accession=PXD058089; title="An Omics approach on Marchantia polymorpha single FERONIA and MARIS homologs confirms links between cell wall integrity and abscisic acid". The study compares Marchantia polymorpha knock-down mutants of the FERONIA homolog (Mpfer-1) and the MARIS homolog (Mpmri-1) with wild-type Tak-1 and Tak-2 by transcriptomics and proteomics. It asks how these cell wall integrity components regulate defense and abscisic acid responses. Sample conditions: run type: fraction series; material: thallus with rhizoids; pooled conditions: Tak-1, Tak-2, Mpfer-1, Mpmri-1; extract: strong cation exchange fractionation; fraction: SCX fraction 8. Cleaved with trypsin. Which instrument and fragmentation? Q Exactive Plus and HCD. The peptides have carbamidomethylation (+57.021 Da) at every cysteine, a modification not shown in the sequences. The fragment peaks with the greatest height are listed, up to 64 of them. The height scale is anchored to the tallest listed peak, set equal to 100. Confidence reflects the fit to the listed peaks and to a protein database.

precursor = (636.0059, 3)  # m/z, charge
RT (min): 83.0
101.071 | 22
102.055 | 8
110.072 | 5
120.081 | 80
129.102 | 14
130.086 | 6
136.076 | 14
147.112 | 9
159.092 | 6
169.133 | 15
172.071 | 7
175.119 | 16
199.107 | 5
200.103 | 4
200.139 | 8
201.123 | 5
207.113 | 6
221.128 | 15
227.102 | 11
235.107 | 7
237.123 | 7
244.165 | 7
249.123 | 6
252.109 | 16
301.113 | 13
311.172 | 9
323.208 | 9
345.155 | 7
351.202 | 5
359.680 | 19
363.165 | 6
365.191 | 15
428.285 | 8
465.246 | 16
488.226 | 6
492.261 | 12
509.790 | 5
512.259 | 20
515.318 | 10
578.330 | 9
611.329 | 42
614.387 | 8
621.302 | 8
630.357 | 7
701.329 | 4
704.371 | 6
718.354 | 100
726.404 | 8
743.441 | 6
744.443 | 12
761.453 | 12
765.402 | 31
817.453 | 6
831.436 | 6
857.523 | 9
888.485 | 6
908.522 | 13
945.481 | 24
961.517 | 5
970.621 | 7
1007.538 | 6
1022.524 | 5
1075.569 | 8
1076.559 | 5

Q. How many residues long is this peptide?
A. Residues: 17.

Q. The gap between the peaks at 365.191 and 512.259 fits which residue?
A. The interval measures 147.068 and matches phenylalanine (F), residue mass 147.068.

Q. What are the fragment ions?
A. 102.055 = imm E, 110.072 = imm H, 120.081 = imm F, 175.119 = y1, 199.107 = internal-PE-CO, 227.102 = internal-PE, 252.109 = b2, 311.172 = internal-PVN, 351.202 = internal-VPGP, 359.680 = y6++, 365.191 = b3, 465.246 = internal-PGPVN, 492.261 = y4, 512.259 = b4, 578.330 = internal-PGPVNI, 611.329 = b5, 621.302 = y5, 701.329 = y6-NH3, 718.354 = y6, 765.402 = b7, 831.436 = y7, 945.481 = y8, 961.517 = b9, 1075.569 = b10

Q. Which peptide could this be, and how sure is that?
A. NHLFVPGPVNIPESVMR - 99%

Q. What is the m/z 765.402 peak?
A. Assignment for m/z 765.402: b7, i.e. the first 7 residues (NHLFVPG), charge 1+.

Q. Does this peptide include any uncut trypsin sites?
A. Missed sites: 0.

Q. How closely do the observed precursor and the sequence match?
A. Expected m/z 636.0050; deviation +1.5 ppm.